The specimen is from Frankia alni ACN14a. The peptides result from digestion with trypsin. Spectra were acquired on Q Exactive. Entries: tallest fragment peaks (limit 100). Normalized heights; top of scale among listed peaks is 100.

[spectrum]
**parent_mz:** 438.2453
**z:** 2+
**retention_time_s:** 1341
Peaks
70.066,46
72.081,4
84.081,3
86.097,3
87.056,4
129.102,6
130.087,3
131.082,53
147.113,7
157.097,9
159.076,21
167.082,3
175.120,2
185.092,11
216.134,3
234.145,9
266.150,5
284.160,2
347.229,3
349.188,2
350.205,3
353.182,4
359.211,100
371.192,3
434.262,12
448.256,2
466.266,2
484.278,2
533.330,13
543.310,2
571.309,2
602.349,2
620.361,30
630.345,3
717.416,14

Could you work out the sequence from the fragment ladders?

Neutral precursor mass: 874.476 Da, from m/z 438.2453 at charge 2+.

Take water plus a proton (19.018) as the start and read the y series from the C-terminus:
y1 147.113: +128.095 = K
y2 234.145: +87.032 = S
y3 347.229: +113.084 = L/I
y4 434.262: +87.033 = S
y5 533.330: +99.068 = V
y6 620.361: +87.031 = S
y7 717.416: +97.055 = P
Gap between the last y ion and the whole peptide (MH+): 158.07 = a gap that fits A + S, or G + T (order open)

Putting the steps together: <158.07>PSVSLSK. This is not a full sequence. L is written for L/I.

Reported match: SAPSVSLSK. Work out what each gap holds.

158.07 = SA (calculated 158.069)
Whole peptide: calculated 874.476 Da, measured 874.476.

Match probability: 99%
Peak labels:
imm(P): 70.066
imm(V): 72.081
imm(K-NH3): 84.081
imm(L/I): 86.097
y1-H2O: 129.102
y1-NH3: 130.087
a2: 131.082
y1: 147.113
int. PS-CO: 157.097
b2: 159.076
int. PS-H2O: 167.082
int. PS: 185.092
y2-H2O: 216.134
y2: 234.145
int. PSV-H2O: 266.150
int. PSV: 284.160
y3: 347.229
y7-H2O 2+: 350.205
y7 2+: 359.211
int. PSVS: 371.192
y4: 434.262
int. PSVSL: 484.278
y5: 533.330
int. PSVSLS: 571.309
y6-H2O: 602.349
y6: 620.361
y7: 717.416